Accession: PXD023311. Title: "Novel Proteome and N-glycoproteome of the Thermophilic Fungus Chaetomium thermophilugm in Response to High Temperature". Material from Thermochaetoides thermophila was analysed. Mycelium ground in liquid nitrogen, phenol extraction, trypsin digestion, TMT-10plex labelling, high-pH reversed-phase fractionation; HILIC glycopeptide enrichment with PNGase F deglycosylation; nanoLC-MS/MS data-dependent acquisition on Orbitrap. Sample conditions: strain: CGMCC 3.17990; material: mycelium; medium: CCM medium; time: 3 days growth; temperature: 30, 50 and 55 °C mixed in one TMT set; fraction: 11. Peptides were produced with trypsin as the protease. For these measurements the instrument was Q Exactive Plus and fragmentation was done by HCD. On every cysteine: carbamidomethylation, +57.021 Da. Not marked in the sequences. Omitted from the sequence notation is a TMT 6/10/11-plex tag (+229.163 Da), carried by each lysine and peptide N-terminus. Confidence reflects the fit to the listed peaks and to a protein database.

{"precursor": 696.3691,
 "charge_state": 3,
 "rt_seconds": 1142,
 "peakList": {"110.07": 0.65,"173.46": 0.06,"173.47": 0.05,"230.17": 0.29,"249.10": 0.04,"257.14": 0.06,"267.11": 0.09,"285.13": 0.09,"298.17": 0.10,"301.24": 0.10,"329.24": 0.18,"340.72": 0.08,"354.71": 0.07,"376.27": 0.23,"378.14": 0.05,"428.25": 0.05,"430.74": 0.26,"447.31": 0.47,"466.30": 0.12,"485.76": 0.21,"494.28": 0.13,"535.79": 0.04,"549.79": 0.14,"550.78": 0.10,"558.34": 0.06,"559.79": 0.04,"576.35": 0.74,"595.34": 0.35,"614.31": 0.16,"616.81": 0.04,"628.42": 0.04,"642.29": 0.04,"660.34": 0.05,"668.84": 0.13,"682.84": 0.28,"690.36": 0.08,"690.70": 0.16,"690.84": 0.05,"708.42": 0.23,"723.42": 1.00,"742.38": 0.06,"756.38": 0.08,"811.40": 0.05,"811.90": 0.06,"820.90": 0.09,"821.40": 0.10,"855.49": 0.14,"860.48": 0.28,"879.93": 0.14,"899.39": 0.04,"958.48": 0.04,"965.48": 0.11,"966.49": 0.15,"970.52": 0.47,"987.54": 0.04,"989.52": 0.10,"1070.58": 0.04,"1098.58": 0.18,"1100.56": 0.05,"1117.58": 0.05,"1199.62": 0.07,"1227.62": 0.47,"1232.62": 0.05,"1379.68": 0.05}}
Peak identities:
imm(H): 110.07
tag ion: 230.17
internal HE-H2O: 249.10
internal HF-CO: 257.14
internal HE: 267.11
internal HF: 285.13
b3²⁺: 298.17
a1: 301.24
b1: 329.24
b4²⁺: 354.71
y1: 376.27
b5²⁺: 428.25
y5²⁺: 430.74
y2: 447.31
b2: 466.30
b6²⁺: 485.76
b7²⁺: 549.79
y7-NH3²⁺: 550.78
y3-H2O: 558.34
y3: 576.35
b3: 595.34
b8²⁺: 614.31
y8²⁺: 616.81
b9²⁺: 682.84
p-H2O³⁺: 690.36
p-NH3³⁺: 690.70
b4: 708.42
y4: 723.42
b10²⁺: 756.38
y11²⁺: 811.40
y11²⁺ 13C: 811.90
b11²⁺: 820.90
b11²⁺ 13C: 821.40
b5: 855.49
y5: 860.48
y12²⁺: 879.93
b6: 970.52
y6: 989.52
a7: 1070.58
b7: 1098.58
y7-NH3: 1100.56
y7: 1117.58
a8: 1199.62
b8: 1227.62
y8: 1232.62
y9: 1379.68
Interpretation: VHEIFDQEHFEAK
Posterior probability: 99%
Alternatives: n/a
PTMs: only the fixed ones
Calculated monoisotopic mass: 2086.0889 Da
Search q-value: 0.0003
Protein: Adenylosuccinate synthetase (CTHT_0026290, G0S6I0)
Precursor neutral mass: 2086.085 Da
Residues the ladder does not order: none